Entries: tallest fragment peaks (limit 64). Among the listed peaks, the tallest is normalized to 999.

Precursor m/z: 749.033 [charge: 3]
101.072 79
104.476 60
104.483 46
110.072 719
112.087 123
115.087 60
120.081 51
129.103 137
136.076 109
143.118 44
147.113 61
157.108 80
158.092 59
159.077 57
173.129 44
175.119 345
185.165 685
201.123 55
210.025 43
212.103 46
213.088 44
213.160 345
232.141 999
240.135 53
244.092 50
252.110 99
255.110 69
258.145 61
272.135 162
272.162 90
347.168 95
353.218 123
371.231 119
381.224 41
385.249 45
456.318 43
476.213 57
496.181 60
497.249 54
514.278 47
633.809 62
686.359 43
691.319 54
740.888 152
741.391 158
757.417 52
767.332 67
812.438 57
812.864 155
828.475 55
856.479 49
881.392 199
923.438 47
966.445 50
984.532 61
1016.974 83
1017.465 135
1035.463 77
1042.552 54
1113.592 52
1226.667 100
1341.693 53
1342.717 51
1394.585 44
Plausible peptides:
  LVTGIHNEDTIEQYREN[Deamidated]GR (99%)
Elemental formula: C94H149N29O35; Calculated mass: 2244.0771 Da; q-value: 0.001; Protein match: Argininosuccinate synthase (argG, Q7WKW7); Location: 307-325; Observed mass: 2244.077 Da; Order taken from the database: L1-V2, N7-E8, T10-E12, Q13-R15
Labelled peaks:
232.141: y2
110.072: immonium H
185.165: a2
175.119: y1
213.160: b2
881.392: y14(2+)
812.864: y13(2+)
112.087: immonium R-NH3
353.218: b4-H2O
371.231: b4
136.076: immonium Y
252.110: int. HN
347.168: y3
272.162: int. TGI
1016.974: y17(2+)
157.108: y1-H2O
101.072: immonium Q
1035.463: y8-NH3
633.809: y10(2+)
258.145: int. VTG
496.181: int. HNED
158.092: y1-NH3
159.077: int. TG
476.213: y4
201.123: int. VT
691.319: y11(2+)
240.135: int. VTG-H2O
966.445: y16(2+)
244.092: int. NE
923.438: y7
173.129: int. VT-CO

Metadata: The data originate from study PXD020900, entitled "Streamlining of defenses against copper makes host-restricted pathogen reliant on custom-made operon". organism=Bordetella bronchiseptica. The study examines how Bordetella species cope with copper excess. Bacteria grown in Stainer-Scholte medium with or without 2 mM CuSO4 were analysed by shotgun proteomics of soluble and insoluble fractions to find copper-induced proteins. Sample conditions: material: cells; medium: Stainer-Scholte medium. Protease used: trypsin. MS/MS acquired on Q Exactive.